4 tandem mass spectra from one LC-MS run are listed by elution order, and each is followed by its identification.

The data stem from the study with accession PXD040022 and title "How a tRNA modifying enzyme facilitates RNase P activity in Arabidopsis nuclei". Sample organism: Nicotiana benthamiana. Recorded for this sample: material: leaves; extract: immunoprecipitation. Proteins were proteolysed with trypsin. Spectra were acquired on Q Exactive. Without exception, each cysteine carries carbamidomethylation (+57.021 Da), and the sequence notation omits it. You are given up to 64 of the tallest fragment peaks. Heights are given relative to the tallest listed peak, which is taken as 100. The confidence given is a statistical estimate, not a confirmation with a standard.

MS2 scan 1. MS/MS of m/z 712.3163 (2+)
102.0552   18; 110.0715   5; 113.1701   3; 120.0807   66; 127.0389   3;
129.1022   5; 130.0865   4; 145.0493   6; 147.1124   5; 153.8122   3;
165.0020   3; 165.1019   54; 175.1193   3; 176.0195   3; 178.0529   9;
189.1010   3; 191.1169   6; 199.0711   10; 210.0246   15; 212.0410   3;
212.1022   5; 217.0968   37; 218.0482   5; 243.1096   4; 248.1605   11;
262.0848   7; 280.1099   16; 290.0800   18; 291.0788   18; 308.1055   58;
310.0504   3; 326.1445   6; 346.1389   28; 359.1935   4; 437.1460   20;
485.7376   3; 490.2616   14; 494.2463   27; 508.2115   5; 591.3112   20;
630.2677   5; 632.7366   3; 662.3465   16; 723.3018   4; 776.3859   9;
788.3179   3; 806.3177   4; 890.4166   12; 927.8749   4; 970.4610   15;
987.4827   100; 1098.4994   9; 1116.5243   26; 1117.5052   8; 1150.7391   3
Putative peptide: FCEPNNATNQTK
Confidence: 99%
Lower-ranked matches: n/a
Modifications: only the fixed ones
Theoretical neutral mass: 1422.6198 Da
Bonds covered: 9 of 11
What each peak is:
| m/z | ion |
|---|---|
| 987.4827 | y9+ |
| 120.0807 | Imm-F |
| 308.1055 | b2+ |
| 494.2463 | y9++ |
| 1116.5243 | y10+ |
| 437.1460 | b3+ |
| 591.3112 | y5+ |
| 290.0800 | internal CE |
| 102.0552 | Imm-E |
| 280.1099 | a2+ |
| 662.3465 | y6+ |
| 970.4610 | y9-NH3+ |
| 490.2616 | y4+ |
| 890.4166 | y8+ |
| 248.1605 | y2+ |
| 1098.4994 | y10-H2O+ |
| 776.3859 | y7+ |
| 262.0848 | internal CE-CO |
| 326.1445 | internal PNN |
| 212.1022 | internal PN |
| 147.1124 | y1+ |
| 129.1022 | y1-H2O+ |
| 630.2677 | y11-NH3++ |
| 130.0865 | y1-NH3+ |
| 359.1935 | y3-NH3+ |
| 243.1096 | internal NQ |
| 485.7376 | y9-NH3++ |

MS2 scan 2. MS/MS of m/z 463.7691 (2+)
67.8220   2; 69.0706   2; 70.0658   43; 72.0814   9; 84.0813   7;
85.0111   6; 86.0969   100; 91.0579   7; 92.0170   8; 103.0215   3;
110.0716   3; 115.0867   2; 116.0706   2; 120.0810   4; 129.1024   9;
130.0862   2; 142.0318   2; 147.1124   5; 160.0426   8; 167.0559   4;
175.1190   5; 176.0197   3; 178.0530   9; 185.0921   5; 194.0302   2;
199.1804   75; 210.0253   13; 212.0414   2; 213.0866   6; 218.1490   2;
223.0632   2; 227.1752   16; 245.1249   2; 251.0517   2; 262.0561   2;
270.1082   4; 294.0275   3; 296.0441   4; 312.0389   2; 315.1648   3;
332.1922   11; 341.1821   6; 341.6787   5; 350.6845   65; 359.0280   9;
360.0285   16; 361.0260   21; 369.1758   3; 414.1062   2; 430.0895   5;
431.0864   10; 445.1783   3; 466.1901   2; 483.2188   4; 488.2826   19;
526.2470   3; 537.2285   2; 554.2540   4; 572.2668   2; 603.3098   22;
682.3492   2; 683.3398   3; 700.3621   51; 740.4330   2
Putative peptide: IIPDGVNAK
Confidence: 99%
Lower-ranked matches: n/a
Modifications: none
Theoretical neutral mass: 925.5233 Da
Bonds covered: 6 of 8
What each peak is:
| m/z | ion |
|---|---|
| 86.0969 | Imm-L/I |
| 199.1804 | a2+ |
| 350.6845 | y7++ |
| 700.3621 | y7+ |
| 70.0658 | Imm-P |
| 603.3098 | y6+ |
| 488.2826 | y5+ |
| 227.1752 | b2+ |
| 332.1922 | y3+ |
| 129.1024 | y1-H2O+ |
| 72.0814 | Imm-V |
| 84.0813 | Imm-K-NH3 |
| 213.0866 | internal PD |
| 185.0921 | internal PD-CO |
| 147.1124 | y1+ |
| 341.6787 | y7-H2O++ |
| 554.2540 | internal PDGVNA |
| 270.1082 | internal PDG |
| 483.2188 | internal PDGVN |
| 369.1758 | internal PDGV |
| 315.1648 | y3-NH3+ |
| 683.3398 | y7-NH3+ |
| 218.1490 | y2+ |
| 130.0862 | y1-NH3+ |
| 682.3492 | y7-H2O+ |

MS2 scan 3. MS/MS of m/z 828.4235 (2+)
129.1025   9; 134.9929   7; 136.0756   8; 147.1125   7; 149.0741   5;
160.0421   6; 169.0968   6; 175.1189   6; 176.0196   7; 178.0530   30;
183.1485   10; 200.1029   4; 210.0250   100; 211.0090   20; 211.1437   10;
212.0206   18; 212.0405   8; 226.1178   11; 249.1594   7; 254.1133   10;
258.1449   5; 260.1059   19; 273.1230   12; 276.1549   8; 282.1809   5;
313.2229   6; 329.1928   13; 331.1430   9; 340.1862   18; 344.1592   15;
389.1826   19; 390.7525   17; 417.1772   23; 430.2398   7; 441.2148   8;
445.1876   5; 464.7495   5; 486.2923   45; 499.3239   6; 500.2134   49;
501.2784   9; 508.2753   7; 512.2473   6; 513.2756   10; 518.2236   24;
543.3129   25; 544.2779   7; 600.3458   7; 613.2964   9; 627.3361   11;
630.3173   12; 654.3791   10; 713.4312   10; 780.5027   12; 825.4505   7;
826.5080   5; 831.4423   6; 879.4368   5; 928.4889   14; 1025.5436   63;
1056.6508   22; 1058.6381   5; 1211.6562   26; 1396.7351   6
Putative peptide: MQANPCQILVATPGR
Confidence: 90%
Lower-ranked matches: n/a
Modifications: only the fixed ones
Theoretical neutral mass: 1654.8283 Da
Bonds covered: 10 of 14
What each peak is:
| m/z | ion |
|---|---|
| 1211.6562 | y11+ |
| 260.1059 | b2+ |
| 329.1928 | y3+ |
| 713.4312 | y7+ |
| 501.2784 | y5+ |
| 331.1430 | b3+ |
| 430.2398 | y4+ |
| 600.3458 | y6+ |
| 1396.7351 | y13+ |
| 175.1189 | y1+ |
| 826.5080 | y8+ |
| 445.1876 | b4+ |

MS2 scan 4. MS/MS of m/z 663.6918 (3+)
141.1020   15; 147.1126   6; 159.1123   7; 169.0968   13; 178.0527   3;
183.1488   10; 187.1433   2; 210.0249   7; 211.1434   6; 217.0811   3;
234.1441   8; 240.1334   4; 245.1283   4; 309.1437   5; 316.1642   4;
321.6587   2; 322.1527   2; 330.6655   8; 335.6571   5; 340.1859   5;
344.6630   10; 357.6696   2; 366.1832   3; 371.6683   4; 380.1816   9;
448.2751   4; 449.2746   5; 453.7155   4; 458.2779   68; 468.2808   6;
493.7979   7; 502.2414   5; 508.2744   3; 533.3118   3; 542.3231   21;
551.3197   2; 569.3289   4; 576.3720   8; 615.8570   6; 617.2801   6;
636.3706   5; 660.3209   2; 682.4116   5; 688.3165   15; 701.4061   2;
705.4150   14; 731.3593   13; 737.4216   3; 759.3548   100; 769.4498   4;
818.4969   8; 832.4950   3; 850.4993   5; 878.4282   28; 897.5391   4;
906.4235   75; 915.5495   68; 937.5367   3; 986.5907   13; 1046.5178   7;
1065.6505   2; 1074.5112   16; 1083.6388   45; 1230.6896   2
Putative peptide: CRVNSAAFPAPIEKTISK
Confidence: 99%
Lower-ranked matches: n/a
Modifications: only the fixed ones
Theoretical neutral mass: 1988.0513 Da
Bonds covered: 12 of 17
What each peak is:
| m/z | ion |
|---|---|
| 759.3548 | b7+ |
| 906.4235 | b8+ |
| 458.2779 | y8++ |
| 915.5495 | y8+ |
| 1083.6388 | y10+ |
| 878.4282 | a8+ |
| 542.3231 | y10++ |
| 1074.5112 | b10+ |
| 688.3165 | b6+ |
| 141.1020 | internal PA-CO |
| 705.4150 | y6+ |
| 731.3593 | a7+ |
| 986.5907 | y9+ |
| 169.0968 | internal PA |
| 344.6630 | b6++ |
| 183.1488 | internal PI-CO |
| 380.1816 | b7++ |
| 818.4969 | y7+ |
| 234.1441 | y2+ |
| 576.3720 | y5+ |
| 1046.5178 | a10+ |
| 493.7979 | y9++ |
| 615.8570 | y11++ |
| 617.2801 | b5+ |
| 211.1434 | internal PI |
| 468.2808 | internal PIEK |
| 147.1126 | y1+ |
| 682.4116 | internal PIEKTI |
| 335.6571 | b6-H2O++ |
| 502.2414 | b9++ |
| 449.2746 | y8-H2O++ |
| 340.1859 | internal PIE |
| 636.3706 | internal PAPIEK |
| 309.1437 | b5++ |
| 448.2751 | y4+ |
| 371.6683 | b7-NH3++ |
| 569.3289 | internal PIEKT |
| 245.1283 | internal FP |
| 453.7155 | b8++ |
| 316.1642 | internal AFP |
| 897.5391 | y8-H2O+ |
| 508.2744 | internal PAPIE |
| 660.3209 | a6+ |